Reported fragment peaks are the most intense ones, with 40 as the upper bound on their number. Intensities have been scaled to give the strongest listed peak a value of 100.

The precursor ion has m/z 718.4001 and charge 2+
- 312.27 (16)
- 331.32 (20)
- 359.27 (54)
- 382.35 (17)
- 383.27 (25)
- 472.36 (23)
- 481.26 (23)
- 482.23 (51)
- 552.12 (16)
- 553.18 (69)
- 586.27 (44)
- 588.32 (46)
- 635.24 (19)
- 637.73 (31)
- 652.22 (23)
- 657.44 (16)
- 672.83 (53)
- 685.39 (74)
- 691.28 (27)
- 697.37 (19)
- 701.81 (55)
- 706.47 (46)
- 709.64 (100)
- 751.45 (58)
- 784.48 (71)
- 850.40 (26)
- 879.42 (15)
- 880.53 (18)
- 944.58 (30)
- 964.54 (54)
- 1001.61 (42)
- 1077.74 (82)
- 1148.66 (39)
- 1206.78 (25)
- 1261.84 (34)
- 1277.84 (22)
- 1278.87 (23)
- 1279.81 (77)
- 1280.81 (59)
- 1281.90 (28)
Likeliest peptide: [TMT6plex]-ELNVVC[Carbamidomethyl]GFLR
Match probability: 0.99
Competing matches: n/a
Chemical formula: C61[13C]4H107N16[15N]O17S
Calculated monoisotopic mass: 1434.7856 Da
Intensity explained: 49%
Cleavages seen: 9 of 9
Source protein: D-alanine--D-alanine ligase (PAPYR_2250, A0ABQ8US99)
Species: Paratrimastix pyriformis
Neutral mass: 1434.786 Da
Ions assigned:
- 312.27 (16) ?
- 331.32 (20) a1
- 359.27 (54) b1
- 382.35 (17) ?
- 383.27 (25) ?
- 472.36 (23) b2
- 481.26 (23) ?
- 482.23 (51) ?
- 552.12 (16) ?
- 553.18 (69) ?
- 586.27 (44) b3
- 588.32 (46) ?
- 635.24 (19) ?
- 637.73 (31) ?
- 652.22 (23) ?
- 657.44 (16) a4
- 672.83 (53) ?
- 685.39 (74) b4
- 691.28 (27) ?
- 697.37 (19) ?
- 701.81 (55) ?
- 706.47 (46) ?
- 709.64 (100) precursor-H2O²⁺
- 751.45 (58) y6
- 784.48 (71) b5
- 850.40 (26) y7
- 879.42 (15) ?
- 880.53 (18) ?
- 944.58 (30) b6
- 964.54 (54) y8
- 1001.61 (42) b7
- 1077.74 (82) y9
- 1148.66 (39) b8
- 1206.78 (25) ?
- 1261.84 (34) b9
- 1277.84 (22) ?
- 1278.87 (23) ?
- 1279.81 (77) ?
- 1280.81 (59) ?
- 1281.90 (28) ?

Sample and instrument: The sample under study is from Paratrimastix pyriformis. Sample details: material: cells; tmt channels: differential centrifugation subcellular fractions (LOPIT). enzyme=trypsin. Spectra were recorded on Orbitrap Fusion using CID fragmentation. The fragment scans are low resolution (about ±0.5 m/z).